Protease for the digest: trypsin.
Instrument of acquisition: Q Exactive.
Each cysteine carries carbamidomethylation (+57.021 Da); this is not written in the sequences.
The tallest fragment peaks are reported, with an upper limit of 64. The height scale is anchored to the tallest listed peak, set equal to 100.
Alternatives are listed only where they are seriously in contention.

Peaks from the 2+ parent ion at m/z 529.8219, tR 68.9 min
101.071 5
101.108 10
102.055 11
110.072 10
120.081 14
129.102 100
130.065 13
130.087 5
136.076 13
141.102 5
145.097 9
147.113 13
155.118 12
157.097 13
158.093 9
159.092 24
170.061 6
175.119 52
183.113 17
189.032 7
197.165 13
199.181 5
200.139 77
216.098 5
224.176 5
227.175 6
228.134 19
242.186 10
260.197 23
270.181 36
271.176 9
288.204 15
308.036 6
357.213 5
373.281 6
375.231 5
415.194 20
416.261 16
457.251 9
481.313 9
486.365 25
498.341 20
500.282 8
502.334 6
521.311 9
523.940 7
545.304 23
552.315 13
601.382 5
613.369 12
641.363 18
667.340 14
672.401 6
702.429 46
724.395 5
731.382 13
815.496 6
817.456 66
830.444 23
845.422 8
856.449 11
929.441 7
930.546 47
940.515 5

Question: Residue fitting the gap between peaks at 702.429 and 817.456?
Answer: Gap: 115.027 | Match: aspartate (D) | Residue mass: 115.027

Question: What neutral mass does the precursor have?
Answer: Taking the proton mass 1.00728 off the m/z and then multiplying by 2 gives 1057.629 Da.

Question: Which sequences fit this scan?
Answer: KLDGFPLLR - almost certain

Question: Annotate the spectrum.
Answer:
101.108  a1
120.081  F immonium
158.093  y1-17
175.119  y1
224.176  b2-18
242.186  b2
271.176  y2-17
288.204  y2
357.213  b3
481.313  y4-17
498.341  y4
521.311  prec-17^2+
702.429  y6
817.456  y7
930.546  y8

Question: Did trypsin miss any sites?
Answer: The chain stayed uncut after K1, which makes 1.